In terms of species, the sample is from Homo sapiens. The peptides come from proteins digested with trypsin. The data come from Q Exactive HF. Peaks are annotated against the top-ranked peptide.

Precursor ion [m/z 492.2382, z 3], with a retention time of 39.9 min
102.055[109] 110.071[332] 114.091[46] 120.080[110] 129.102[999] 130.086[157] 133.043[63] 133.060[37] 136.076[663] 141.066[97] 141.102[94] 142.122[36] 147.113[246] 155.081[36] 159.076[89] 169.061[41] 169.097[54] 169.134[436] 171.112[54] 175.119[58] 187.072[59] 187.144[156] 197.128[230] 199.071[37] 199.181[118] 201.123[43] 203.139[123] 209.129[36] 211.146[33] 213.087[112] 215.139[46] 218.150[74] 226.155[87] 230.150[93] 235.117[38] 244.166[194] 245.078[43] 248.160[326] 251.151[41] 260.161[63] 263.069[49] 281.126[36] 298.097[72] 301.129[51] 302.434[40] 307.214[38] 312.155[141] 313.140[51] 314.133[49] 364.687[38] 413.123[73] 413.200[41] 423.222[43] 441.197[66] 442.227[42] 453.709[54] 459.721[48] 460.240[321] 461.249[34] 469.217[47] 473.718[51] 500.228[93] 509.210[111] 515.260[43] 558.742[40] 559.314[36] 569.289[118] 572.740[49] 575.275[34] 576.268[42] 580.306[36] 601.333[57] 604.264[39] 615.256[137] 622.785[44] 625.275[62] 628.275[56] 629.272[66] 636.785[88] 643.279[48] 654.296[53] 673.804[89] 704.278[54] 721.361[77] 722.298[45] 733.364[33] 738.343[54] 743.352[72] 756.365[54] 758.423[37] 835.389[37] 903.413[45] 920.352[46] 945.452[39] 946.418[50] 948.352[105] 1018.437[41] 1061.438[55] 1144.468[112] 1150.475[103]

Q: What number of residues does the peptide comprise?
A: The peptide has 12 residues.

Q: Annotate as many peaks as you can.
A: 136.076 (Imm-Y), 110.071 (Imm-H), 312.155 (int(PVD)), 615.256 (y5), 203.139 (y2), 569.289 (b5), 102.055 (Imm-E), 1150.475 (y9), 500.228 (y4), 673.804 (y11^2+), 636.785 (b10^2+), 226.155 (b2), 413.123 (int(DC[Carbamidomethyl]H)), 743.352 (y6), 441.197 (int(PVDE)), 133.043 (Imm-C(cam)), 625.275 (y10^2+), 628.275 (b10-NH3^2+), 453.709 (y7^2+), 423.222 (b4-NH3), 1018.437 (y8-NH3), 604.264 (int(PVDEY)), 307.214 (b3-H2O), 209.129 (b2-NH3)

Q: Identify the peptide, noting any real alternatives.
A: {"KPVDEYKDC[Carbamidomethyl]HLA": 0.99}

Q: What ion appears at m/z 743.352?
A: The peak at m/z 743.352 comes from y6, that is, the last 6 residues (KDCHLA), charge 1+.

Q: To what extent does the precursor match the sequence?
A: The calculated m/z is 492.2380, so the error is +0.4 ppm.

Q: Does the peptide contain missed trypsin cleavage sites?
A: 1 missed: after K7.

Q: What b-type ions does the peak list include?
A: b2, b5 and b10.